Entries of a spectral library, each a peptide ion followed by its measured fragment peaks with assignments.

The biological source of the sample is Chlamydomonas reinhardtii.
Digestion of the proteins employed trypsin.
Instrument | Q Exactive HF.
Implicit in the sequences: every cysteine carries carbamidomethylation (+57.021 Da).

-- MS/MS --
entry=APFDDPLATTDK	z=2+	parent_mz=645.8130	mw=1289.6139
peak,mz,I(rel),assignment
1,120.081,0.05,imm(F)
2,129.102,0.07,y1-H2O
3,130.086,0.02,y1-NH3
4,136.076,0.04,
5,169.097,0.05,b2
6,175.119,0.05,
7,217.133,0.07,
8,226.118,0.03,
9,262.140,0.04,y2
10,271.128,0.05,
11,281.197,0.05,
12,282.181,0.03,internal PLA
13,293.217,0.04,
14,316.161,0.02,b3
15,333.190,0.03,
16,337.087,0.04,
17,342.168,0.03,
18,363.187,0.05,y3
19,460.238,0.09,
20,464.233,0.11,y4
21,471.266,0.06,
22,475.180,0.17,internal PFDD
23,489.250,0.03,
24,491.249,0.03,
25,515.252,0.05,
26,535.270,0.22,y5
27,546.221,0.06,b5
28,599.298,0.08,internal PLATTD
29,628.330,0.05,
30,638.324,0.07,
31,719.301,0.07,
32,727.392,0.08,y7-H2O
33,745.406,1.00,y7
34,777.439,0.12,
35,805.443,0.09,
36,816.384,0.08,
37,860.438,0.24,y8
38,975.455,0.70,y9
39,1122.529,0.67,y10
40,1219.581,0.16,y11
Assignment confidence: very strong, 99%

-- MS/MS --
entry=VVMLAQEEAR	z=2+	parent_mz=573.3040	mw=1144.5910
peak,mz,I(rel),assignment
1,120.081,0.07,
2,136.076,0.02,
3,171.149,0.07,a2
4,199.144,0.07,b2
5,207.113,0.02,
6,217.137,0.03,
7,233.165,0.14,
8,246.156,0.03,y2
9,261.160,0.04,
10,330.184,0.03,b3
11,349.231,0.03,
12,381.213,0.03,
13,452.251,0.02,
14,488.183,0.02,
15,504.242,0.05,y4
16,594.370,0.02,
17,615.291,0.05,
18,622.318,0.03,
19,625.345,0.06,
20,632.299,0.14,y5
21,651.245,0.02,
22,686.314,0.05,y6-NH3
23,693.359,0.11,
24,703.335,0.60,y6
25,757.350,0.05,
26,763.379,0.04,
27,773.388,0.07,
28,785.416,0.07,
29,804.392,0.04,
30,816.420,0.52,y7
31,822.396,0.25,
32,849.412,0.04,
33,871.384,0.05,
34,886.401,0.21,
35,888.416,0.34,
36,898.492,0.04,
37,930.438,0.05,y8-NH3
38,935.486,0.05,
39,947.460,1.00,y8
40,1081.525,0.15,
Assignment confidence: very strong, 99%

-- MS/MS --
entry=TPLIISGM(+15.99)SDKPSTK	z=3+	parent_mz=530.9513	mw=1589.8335
peak,mz,I(rel),assignment
1,129.102,0.10,y1-H2O
2,211.144,0.11,
3,215.139,0.11,
4,227.175,0.09,
5,272.171,0.16,
6,312.190,0.17,b3
7,358.161,0.10,
8,432.246,0.25,y4
9,495.247,0.21,
10,505.263,0.14,
11,545.304,0.19,
12,560.341,0.21,y5
13,575.281,0.16,y11-NH3^2
14,604.332,0.26,
15,616.340,0.45,
16,667.338,0.42,
17,697.365,0.20,
18,701.350,0.12,
19,703.398,0.17,
20,716.873,0.16,
21,730.384,0.38,
22,744.395,0.13,y7-H2O
23,746.412,0.26,
24,762.398,0.37,y7
25,818.427,0.65,
26,829.447,0.26,b8
27,845.444,0.31,
28,902.471,0.38,
29,911.321,0.12,
30,947.476,0.45,
31,966.457,0.24,y9
32,989.491,0.75,y10-CH4SO
33,1053.484,0.48,
34,1053.491,1.00,y10
35,1058.527,0.15,
36,1102.563,0.17,
37,1102.572,0.17,y11-CH4SO
38,1166.578,0.40,y11
39,1166.583,0.23,
40,1279.656,0.18,y12
Assignment confidence: very strong, 99%